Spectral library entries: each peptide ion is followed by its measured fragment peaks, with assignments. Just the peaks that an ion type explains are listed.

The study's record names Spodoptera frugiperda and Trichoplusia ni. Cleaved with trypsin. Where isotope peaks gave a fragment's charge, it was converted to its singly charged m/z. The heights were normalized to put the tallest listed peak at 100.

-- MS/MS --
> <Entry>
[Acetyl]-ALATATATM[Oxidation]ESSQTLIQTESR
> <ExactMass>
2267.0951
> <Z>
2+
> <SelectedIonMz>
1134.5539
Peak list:
733.388 100 [y6]
620.305 98 [y5]
1562.779 79 [y14-CH4SO]
452.252 68 [b5-H2O]
298.176 68 [b3]
381.214 62 [b4-H2O]
1249.637 53 [y11]
553.300 50 [b6-H2O]
227.140 48 [b2]
1378.686 46 [y12]
492.244 45 [y4]
1162.598 40 [y10]
624.334 27 [b7-H2O]
846.464 24 [y7]
947.516 22 [y8]
262.150 21 [y2]
399.228 17 [b4]
1626.795 17 [y14]
743.406 15 [b8]
Match confidence: almost certain, 99%

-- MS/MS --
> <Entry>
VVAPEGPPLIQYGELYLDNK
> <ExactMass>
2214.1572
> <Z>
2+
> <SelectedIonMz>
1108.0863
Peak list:
1662.877 100 [y14]
1945.992 32 [y17]
1242.599 28 [y10]
1355.684 28 [y11]
1114.538 26 [y9]
951.475 24 [y8]
199.144 19 [b2]
1719.894 19 [y15]
261.155 19 [y2]
284.125 17 [PEG internal]
376.184 16 [y3]
2017.031 15 [y18]
489.269 15 [y4]
652.329 14 [y5]
1565.830 14 [y13]
591.315 14 [PEGPPL internal]
1225.567 12 [y10-NH3]
171.150 12 [a2]
227.103 10 [PE internal]
765.414 9 [y6]
199.110 7 [PE-CO internal]
365.219 7 [GPPL internal]
421.282 7 [PPLI internal]
270.182 6 [b3]
129.102 6 [y1-H2O]
860.457 6 [y15++]
549.341 5 [PPLIQ internal]
169.097 4 [AP internal]
308.197 4 [PPL internal]
1224.593 4 [y10-H2O]
147.113 4 [y1]
136.076 4 [immonium Y]
298.139 4 [APE internal]
894.453 3 [y7]
155.082 2 [GP internal]
244.129 2 [y2-NH3]
211.145 2 [PL internal]
463.221 2 [YGEL internal]
187.072 2 [EG internal]
381.178 2 [PEGP internal]
1468.758 2 [y12]
964.977 2 [y17-NH3++]
712.404 2 [PPLIQY internal]
Match confidence: almost certain, 99%

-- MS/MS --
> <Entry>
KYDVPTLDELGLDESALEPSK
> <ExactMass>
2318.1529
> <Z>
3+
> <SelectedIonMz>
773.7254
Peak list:
331.198 100 [y3]
1145.573 64 [y11]
975.468 60 [y9]
1061.520 42 [b9]
506.262 39 [b4]
1231.627 38 [b11]
731.395 28 [y7]
860.438 25 [y8]
932.482 22 [b8]
460.243 21 [y4]
442.229 18 [y4-H2O]
427.219 16 [PTLD internal]
245.076 16 [DE internal]
644.362 13 [y6]
1174.602 12 [b10]
573.326 12 [y5]
234.145 11 [y2]
817.445 11 [b7]
556.261 11 [PTLDE internal]
1088.551 10 [y10]
1070.530 9 [y10-H2O]
129.102 9 [y1-H2O]
171.113 8 [LG internal]
313.190 8 [y3-H2O]
147.113 8 [y1]
478.268 8 [a4]
669.343 8 [PTLDEL internal]
704.365 4 [b6]
143.118 4 [LG-CO internal]
229.119 4 [LD internal]
957.463 4 [y9-H2O]
199.108 4 [PT internal]
358.161 4 [LDE internal]
1258.657 3 [y12]
1043.523 3 [b19++]
217.081 3 [ES internal]
399.223 3 [LGLD internal]
312.154 3 [DVP internal]
136.076 2 [immonium Y]
Match confidence: almost certain, 99%

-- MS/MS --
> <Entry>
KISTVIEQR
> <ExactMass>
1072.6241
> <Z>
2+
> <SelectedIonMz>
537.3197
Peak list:
832.453 100 [y7]
1073.634 53 [precursor]
945.538 36 [y8]
745.421 13 [y6]
303.177 9 [y2]
545.305 8 [y4]
644.373 8 [y5]
242.186 5 [b2]
814.441 4 [y7-H2O]
432.219 3 [y3]
175.119 3 [y1]
224.176 3 [b2-H2O]
528.318 3 [precursor-H2O++]
225.160 2 [b2-NH3]
214.191 2 [a2]
329.219 1 [b3]
Match confidence: almost certain, 99%